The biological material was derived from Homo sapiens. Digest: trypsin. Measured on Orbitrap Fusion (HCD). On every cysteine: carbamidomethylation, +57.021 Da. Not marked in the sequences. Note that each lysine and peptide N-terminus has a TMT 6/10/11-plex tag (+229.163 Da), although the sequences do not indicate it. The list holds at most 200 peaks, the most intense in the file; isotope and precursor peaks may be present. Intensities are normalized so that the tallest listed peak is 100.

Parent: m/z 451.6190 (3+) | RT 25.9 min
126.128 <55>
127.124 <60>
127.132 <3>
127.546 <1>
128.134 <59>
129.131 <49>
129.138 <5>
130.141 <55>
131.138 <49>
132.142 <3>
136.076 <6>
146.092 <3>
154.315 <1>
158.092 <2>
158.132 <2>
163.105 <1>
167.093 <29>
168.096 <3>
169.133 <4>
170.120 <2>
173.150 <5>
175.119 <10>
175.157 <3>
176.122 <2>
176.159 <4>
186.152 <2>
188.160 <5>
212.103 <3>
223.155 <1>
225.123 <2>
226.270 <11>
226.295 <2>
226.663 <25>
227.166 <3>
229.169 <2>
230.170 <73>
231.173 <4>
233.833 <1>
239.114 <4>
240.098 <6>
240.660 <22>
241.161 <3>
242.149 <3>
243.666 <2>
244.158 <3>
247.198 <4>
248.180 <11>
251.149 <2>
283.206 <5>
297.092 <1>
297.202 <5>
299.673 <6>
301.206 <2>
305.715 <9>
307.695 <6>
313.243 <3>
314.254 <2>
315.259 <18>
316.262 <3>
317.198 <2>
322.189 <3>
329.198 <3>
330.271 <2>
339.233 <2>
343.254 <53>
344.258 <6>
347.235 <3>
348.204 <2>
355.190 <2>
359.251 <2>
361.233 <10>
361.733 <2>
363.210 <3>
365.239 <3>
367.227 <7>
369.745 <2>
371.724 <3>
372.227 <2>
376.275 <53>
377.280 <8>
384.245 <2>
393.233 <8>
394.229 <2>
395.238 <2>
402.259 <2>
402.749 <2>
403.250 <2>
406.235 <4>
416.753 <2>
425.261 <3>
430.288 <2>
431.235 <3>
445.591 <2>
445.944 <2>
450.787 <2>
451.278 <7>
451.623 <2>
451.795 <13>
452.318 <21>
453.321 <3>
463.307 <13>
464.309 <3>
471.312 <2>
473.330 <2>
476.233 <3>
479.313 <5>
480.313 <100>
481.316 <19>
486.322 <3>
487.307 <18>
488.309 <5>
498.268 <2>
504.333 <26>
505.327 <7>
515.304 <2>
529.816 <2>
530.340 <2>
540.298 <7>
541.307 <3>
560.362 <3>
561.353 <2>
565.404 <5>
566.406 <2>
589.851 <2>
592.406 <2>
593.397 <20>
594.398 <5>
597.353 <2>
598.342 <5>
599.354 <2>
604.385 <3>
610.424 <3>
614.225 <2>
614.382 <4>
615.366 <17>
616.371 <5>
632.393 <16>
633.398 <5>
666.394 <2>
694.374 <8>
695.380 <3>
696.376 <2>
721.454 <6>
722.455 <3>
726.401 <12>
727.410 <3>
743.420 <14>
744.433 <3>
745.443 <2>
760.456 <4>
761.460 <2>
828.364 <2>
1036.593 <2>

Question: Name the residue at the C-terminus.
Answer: That is lysine (K).

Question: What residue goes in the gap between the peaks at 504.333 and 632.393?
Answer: Gap 128.060: glutamine (Q), residue mass 128.059.

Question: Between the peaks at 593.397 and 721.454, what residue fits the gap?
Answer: The observed gap, 128.057, agrees with the residue mass of glutamine (Q), 128.059.

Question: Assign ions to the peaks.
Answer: 480.313 b2, 230.170 tag ion, 127.124 reporter, 128.134 reporter, 130.141 reporter, 126.128 reporter, 376.275 y1, 343.254 b1, 131.138 reporter, 129.131 reporter, 504.333 y2, 240.660 b2++, 593.397 b3, 481.316 b2 isotope, 315.259 a1, 487.307 y2-NH3, 615.366 y3-NH3, 632.393 y3, 743.420 y4-NH3, 361.233 b4++, 377.280 y1 isotope, 344.258 b1 isotope, 721.454 b4, 129.138 reporter, 616.371 y3-NH3 isotope, 565.404 a3, 633.398 y3 isotope, 297.202 b3++, 594.398 b3 isotope, 488.309 y2-NH3 isotope, 231.173 tag ion isotope, 760.456 y4, 614.382 y3-H2O, 241.161 b2++ isotope, 127.132 reporter, 242.149 internal LQ, 244.158 y2-NH3++, 316.262 a1 isotope, 486.322 y2-H2O, 425.261 b5++, 722.455 b4 isotope, 132.142 reporter isotope, 359.251 y1-NH3, 251.149 internal HL, 361.733 b4++ isotope, 445.944 parent-NH3+++, 566.406 a3 isotope, 498.268 internal LQQQ, 761.460 y4 isotope, 223.155 internal HL-CO

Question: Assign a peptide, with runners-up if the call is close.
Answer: LHLQQQK - 99%

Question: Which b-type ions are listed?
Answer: b1, b2, b3, b4 and b5.

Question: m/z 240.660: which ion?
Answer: m/z 240.660 is assigned as b2++, that is, the first 2 residues (LH), charge 2+.

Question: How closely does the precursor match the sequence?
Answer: Theoretical m/z 451.6187; mass error +0.7 ppm.

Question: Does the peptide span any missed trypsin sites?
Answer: There are none.